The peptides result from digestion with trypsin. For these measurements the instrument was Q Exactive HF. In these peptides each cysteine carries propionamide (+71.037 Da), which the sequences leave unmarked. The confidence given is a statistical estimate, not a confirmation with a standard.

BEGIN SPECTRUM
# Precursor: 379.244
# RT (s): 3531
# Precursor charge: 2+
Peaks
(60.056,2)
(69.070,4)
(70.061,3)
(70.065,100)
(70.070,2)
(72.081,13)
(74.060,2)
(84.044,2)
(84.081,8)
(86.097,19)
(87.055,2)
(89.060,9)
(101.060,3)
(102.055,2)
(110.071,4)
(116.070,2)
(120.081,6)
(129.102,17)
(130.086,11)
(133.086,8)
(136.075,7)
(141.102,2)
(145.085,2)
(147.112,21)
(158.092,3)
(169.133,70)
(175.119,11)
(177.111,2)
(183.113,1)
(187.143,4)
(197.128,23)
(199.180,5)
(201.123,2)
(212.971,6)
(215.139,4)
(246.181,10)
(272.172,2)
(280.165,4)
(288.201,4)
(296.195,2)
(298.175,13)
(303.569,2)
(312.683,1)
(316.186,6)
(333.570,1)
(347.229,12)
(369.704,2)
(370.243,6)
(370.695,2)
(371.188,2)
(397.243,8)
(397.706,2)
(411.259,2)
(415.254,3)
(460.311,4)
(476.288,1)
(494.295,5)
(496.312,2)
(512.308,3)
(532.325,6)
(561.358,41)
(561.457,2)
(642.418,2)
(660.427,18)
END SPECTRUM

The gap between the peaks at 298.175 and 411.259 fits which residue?
A gap of 113.084 fits leucine or isoleucine (L/I), residue mass 113.084.

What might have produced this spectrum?
1) PVTITVK | almost certain

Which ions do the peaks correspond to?
imm P at 70.065, a2 at 169.133, y5 at 561.358, b2 at 197.128, y1 at 147.112, imm L/I at 86.097, y6 at 660.427, y1-H2O at 129.102, b3 at 298.175, imm V at 72.081, y3 at 347.229, y1-NH3 at 130.086, y2 at 246.181, imm K-NH3 at 84.081, int(TIT) at 316.186, b5-H2O at 494.295, int(TI) at 215.139, int(TI-CO) at 187.143, y4 at 460.311, b3-H2O at 280.165, int(VTIT) at 415.254, b5 at 512.308, y6-H2O at 642.418, imm T at 74.060, int(VT) at 201.123, b4 at 411.259, int(VT-H2O) at 183.113

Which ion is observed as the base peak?
That's imm P at m/z 70.065, in other words the immonium ion of proline.

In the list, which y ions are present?
y1, y2, y3, y4, y5 and y6.